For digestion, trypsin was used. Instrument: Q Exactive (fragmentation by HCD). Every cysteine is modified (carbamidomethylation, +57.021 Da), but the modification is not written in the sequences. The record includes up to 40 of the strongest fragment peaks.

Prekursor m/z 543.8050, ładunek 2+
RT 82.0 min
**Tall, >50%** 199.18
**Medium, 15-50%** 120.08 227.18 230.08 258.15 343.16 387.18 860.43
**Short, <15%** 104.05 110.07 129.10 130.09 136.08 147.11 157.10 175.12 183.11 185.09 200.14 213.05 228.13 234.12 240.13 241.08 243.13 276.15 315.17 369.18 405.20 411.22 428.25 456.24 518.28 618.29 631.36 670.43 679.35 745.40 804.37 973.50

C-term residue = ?
Lysine [K].

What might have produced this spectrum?
* LIDNLLEEK (prob. 99%)

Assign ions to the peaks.
129.10 y1-H2O, 130.09 y1-NH3, 147.11 y1, 199.18 a2, 200.14 NL-CO internal, 227.18 b2, 228.13 NL internal, 230.08 DN internal, 243.13 LE internal, 258.15 y2-H2O, 276.15 y2, 343.16 IDN internal, 387.18 y3-H2O, 405.20 y3, 428.25 a4, 456.24 b4, 518.28 y4, 631.36 y5, 745.40 y6, 860.43 y7, 973.50 y8

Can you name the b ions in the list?
b2 and b4.

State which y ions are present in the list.
y1, y2, y3, y4, y5, y6, y7 and y8.